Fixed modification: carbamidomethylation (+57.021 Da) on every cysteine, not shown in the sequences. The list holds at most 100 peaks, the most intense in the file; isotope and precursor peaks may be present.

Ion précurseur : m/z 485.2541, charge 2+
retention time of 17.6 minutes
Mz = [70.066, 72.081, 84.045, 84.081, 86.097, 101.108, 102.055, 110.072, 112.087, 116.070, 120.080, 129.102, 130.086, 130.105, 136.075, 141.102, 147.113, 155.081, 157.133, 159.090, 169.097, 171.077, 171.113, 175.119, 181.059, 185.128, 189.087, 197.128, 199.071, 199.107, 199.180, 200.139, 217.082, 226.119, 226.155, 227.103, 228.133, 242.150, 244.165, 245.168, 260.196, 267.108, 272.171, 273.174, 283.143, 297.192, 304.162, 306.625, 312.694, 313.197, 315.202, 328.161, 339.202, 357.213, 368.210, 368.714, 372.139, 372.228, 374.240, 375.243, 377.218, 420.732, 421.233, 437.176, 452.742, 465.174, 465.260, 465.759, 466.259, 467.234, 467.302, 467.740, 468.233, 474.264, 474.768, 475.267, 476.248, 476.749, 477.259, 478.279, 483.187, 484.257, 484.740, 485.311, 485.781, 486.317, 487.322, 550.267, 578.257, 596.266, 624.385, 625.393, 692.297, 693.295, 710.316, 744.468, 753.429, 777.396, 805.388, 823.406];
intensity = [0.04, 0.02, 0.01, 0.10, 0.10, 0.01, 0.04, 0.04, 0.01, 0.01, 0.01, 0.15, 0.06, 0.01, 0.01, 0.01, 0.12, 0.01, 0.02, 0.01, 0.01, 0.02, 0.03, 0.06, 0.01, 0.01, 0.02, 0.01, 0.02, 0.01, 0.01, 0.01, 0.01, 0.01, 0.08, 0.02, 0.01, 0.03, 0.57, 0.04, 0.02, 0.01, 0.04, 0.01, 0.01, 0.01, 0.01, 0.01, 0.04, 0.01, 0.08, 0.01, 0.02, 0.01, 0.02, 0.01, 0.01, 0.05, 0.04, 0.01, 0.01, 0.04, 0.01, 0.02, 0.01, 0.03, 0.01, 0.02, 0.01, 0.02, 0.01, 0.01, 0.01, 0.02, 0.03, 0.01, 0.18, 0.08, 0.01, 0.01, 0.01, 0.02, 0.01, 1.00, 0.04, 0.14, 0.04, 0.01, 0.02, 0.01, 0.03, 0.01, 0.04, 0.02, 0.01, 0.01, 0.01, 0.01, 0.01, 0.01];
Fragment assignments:
m/z 147.113: y1
m/z 260.196: y2
m/z 374.240: y3
m/z 244.165: y4++
m/z 624.385: y5
m/z 312.694: y5++
m/z 753.429: y6
m/z 377.218: y6++
m/z 420.732: y7++
m/z 217.082: b2
m/z 483.187: b4
m/z 596.266: b5
m/z 710.316: b6
m/z 129.102: y1-H2O
m/z 130.086: y1-NH3
m/z 357.213: y3-NH3
m/z 368.210: y6-H2O++
m/z 199.071: b2-H2O
m/z 465.174: b4-H2O
m/z 578.257: b5-H2O
m/z 692.297: b6-H2O
m/z 805.388: b7-H2O
m/z 102.055: a1
m/z 189.087: a2
m/z 476.248: parent-H2O++
m/z 200.139: int. IN-CO
m/z 228.133: int. IN
m/z 267.108: int. EH
m/z 478.279: int. HINL
m/z 84.045: imm. E-H2O
m/z 84.081: imm. K-NH3
m/z 86.097: imm. L/I
m/z 101.108: imm. K
m/z 110.072: imm. H
m/z 130.105: y1-H2O isotope
m/z 313.197: y5++ isotope
m/z 368.714: y6-H2O++ isotope
m/z 375.243: y3 isotope
m/z 421.233: y7++ isotope
m/z 476.749: parent-H2O++ isotope
m/z 625.393: y5 isotope
m/z 693.295: b6-H2O isotope
Candidate peptides: {"ESEHINLK": "99%"}
PTMs: none
Calculated monoisotopic mass: 968.4927 Da
Precursor error: +1.0 ppm
Intensity explained: 48%
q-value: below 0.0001
Residues whose order the peaks leave open: none

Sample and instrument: The sample is from Nasonia vitripennis. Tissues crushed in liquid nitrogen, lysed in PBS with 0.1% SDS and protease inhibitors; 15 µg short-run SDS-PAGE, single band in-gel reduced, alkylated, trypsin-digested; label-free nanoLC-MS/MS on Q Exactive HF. Proteolytic enzyme: trypsin. MS used: Q Exactive HF.